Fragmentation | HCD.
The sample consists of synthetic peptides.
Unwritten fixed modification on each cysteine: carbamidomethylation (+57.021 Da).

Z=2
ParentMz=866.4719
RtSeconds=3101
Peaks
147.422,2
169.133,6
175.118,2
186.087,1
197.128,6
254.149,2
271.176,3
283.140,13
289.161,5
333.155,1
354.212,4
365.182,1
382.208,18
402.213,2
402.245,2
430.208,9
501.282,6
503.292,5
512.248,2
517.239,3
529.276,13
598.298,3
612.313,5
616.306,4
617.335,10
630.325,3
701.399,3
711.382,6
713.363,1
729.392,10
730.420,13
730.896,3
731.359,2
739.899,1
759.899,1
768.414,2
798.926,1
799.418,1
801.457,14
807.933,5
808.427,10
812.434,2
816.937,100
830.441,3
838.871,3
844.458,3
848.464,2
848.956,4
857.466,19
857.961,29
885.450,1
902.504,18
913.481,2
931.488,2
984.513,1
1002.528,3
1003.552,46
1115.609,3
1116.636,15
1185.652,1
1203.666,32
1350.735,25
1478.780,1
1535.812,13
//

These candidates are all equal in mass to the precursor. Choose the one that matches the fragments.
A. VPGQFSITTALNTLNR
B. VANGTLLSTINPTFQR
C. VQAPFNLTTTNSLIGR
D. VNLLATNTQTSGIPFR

Candidate A. Matching b and y ions: 27 for A, 3 for B, 2 for C and 2 for D.

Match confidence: high
What each peak is:
| m/z | ion |
|---|---|
| 169.133 | a2 |
| 175.118 | y1 |
| 186.087 | int(GQ) |
| 197.128 | b2 |
| 254.149 | b3 |
| 283.140 | int(PGQ) |
| 289.161 | y2 |
| 333.155 | int(GQF) |
| 354.212 | a4 |
| 365.182 | b4-17 |
| 382.208 | b4 |
| 402.245 | y3 |
| 430.208 | int(PGQF) |
| 501.282 | a5 |
| 503.292 | y4 |
| 512.248 | b5-17 |
| 517.239 | int(PGQFS) |
| 529.276 | b5 |
| 598.298 | b6-18 |
| 616.306 | b6 |
| 617.335 | y5 |
| 630.325 | int(PGQFSI) |
| 701.399 | a7 |
| 711.382 | b7-18 |
| 729.392 | b7 |
| 730.420 | y6 |
| 730.896 | y13-18^2 |
| 739.899 | y13^2 |
| 759.899 | y14-17^2 |
| 768.414 | y14^2 |
| 801.457 | y7 |
| 807.933 | y15-18^2 |
| 808.427 | y15-17^2 |
| 812.434 | b8-18 |
| 816.937 | y15^2 |
| 830.441 | b8 |
| 857.466 | p-18^2 |
| 857.961 | p-17^2 |
| 902.504 | y8 |
| 913.481 | b9-18 |
| 931.488 | b9 |
| 984.513 | b10-18 |
| 1002.528 | b10 |
| 1003.552 | y9 |
| 1115.609 | b11 |
| 1116.636 | y10 |
| 1185.652 | y11-18 |
| 1203.666 | y11 |
| 1350.735 | y12 |
| 1478.780 | y13 |
| 1535.812 | y14 |